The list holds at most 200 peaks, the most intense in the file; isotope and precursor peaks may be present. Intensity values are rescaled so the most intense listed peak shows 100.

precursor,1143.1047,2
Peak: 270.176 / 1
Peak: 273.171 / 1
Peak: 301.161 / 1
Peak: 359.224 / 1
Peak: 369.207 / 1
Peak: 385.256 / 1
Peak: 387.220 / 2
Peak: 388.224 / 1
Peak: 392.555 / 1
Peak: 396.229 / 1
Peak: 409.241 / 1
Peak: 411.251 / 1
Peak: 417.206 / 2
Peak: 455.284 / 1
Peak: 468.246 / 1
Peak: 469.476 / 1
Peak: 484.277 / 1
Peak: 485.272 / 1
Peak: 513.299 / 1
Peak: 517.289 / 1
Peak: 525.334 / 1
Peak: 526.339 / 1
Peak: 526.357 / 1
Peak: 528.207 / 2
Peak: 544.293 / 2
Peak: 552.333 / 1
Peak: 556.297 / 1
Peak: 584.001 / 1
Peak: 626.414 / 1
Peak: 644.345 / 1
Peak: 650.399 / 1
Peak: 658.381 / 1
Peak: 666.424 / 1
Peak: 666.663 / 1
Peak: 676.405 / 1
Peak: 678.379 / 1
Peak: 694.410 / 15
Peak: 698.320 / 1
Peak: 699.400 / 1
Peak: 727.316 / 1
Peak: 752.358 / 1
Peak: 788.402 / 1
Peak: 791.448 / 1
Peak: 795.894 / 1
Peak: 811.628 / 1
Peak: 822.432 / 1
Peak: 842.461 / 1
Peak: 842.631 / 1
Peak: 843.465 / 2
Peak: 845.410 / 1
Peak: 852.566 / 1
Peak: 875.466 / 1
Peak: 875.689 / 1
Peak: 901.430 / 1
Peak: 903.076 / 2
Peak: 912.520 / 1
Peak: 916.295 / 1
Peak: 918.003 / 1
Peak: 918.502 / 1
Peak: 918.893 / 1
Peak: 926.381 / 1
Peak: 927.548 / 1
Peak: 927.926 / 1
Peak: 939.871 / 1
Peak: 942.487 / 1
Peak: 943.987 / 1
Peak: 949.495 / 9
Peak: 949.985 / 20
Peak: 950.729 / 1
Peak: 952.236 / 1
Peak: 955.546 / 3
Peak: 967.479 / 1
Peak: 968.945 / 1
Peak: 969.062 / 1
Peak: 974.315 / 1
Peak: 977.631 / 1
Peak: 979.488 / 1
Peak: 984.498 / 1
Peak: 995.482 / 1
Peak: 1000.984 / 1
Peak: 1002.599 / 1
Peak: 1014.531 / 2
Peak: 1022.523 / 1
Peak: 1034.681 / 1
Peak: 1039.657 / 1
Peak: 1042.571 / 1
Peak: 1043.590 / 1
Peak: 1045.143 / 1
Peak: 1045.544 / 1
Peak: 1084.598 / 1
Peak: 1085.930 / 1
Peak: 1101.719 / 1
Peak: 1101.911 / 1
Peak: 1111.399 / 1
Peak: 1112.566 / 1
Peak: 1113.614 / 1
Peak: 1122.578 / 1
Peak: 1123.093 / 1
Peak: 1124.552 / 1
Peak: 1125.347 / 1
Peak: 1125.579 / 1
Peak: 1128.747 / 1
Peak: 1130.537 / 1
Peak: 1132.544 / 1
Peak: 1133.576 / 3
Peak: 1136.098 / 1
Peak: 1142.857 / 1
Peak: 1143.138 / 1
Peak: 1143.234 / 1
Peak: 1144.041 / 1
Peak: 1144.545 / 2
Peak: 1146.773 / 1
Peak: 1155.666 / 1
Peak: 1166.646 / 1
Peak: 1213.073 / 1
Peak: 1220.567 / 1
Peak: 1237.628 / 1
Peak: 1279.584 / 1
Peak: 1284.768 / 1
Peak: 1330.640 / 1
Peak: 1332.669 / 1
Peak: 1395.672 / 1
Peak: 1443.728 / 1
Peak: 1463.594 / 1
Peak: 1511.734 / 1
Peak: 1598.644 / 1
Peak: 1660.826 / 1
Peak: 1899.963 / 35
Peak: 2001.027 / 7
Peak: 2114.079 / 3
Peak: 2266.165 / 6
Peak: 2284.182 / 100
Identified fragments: 955.546 [b9+], 842.461 [b8+], 1330.640 [y12+], 468.246 [y4+], 927.548 [a9+], 1130.537 [y10+], 1042.571 [b10+], 525.334 [b5+], 1443.728 [y13+], 1155.666 [b11+]
Proposed peptides:
* LGQLLTSEISLETDGFIGYTK (tentative, 60%)

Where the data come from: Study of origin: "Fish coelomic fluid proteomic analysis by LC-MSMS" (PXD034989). The digest was prepared with trypsin. MS used: timsTOF Pro.